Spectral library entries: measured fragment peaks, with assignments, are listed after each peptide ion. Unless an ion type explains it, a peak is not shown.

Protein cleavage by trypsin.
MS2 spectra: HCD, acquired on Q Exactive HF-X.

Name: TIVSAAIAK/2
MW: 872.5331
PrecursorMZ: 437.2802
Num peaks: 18
129.104 9 y1-H2O
147.115 4 y1
159.115 2 VS-CO internal
187.110 2 VS internal
187.147 100 a2
197.131 2 b2-H2O
201.127 3 y2-NH3
215.142 24 b2
218.153 4 y2
230.116 2 SAA internal
272.164 4 y6-NH3^2
329.186 5 VSAA internal
331.238 3 y3
343.201 3 SAAI internal
385.252 2 y4-NH3
402.278 2 y4
473.314 2 y5
560.348 9 y6
Probability: 99%

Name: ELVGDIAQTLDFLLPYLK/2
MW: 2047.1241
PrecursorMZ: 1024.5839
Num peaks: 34
147.115 4 y1
215.142 24 a2
225.126 6 b2-H2O
233.131 3 PY-CO internal
243.137 41 b2
260.200 11 y2
261.127 9 PY internal
272.128 28 VGD internal
286.143 6 GDI internal
324.196 12 b3-H2O
342.207 7 b3
357.180 4 GDIA internal
374.211 9 LPY internal
385.212 6 LVGD internal
423.266 4 y3
496.246 21 b5-H2O
514.257 16 b5
520.319 100 y4
599.344 6 a6
609.332 7 b6-H2O
627.343 7 b6
633.405 17 y5
680.370 4 b7-H2O
698.381 4 b7
746.491 5 y6
893.561 8 y7
1008.589 10 y8
1121.675 9 y9
1222.723 16 y10
1333.761 6 y11-NH3
1350.784 10 y11
1421.822 22 y12
1534.908 4 y13
1706.961 5 y15
Probability: 99%

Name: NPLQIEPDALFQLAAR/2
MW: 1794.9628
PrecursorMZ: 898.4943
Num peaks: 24
120.082 9 immonium F
175.121 7 y1
184.111 7 a2
195.079 5 b2-NH3
212.106 28 b2
242.153 15 LQ internal
246.159 6 y2
307.180 18 b3-H2O
308.163 23 b3-NH3
325.191 48 b3
339.206 21 PLQ internal
436.225 20 b4-NH3
453.251 46 b4
549.311 11 b5-NH3
566.338 17 b5
695.382 15 b6
705.412 6 y6
889.537 15 y8
1101.618 100 y10
1212.661 5 y11-H2O
1230.661 53 y11
1343.749 43 y12
1454.786 9 y13-NH3
1471.813 21 y13
Probability: 90%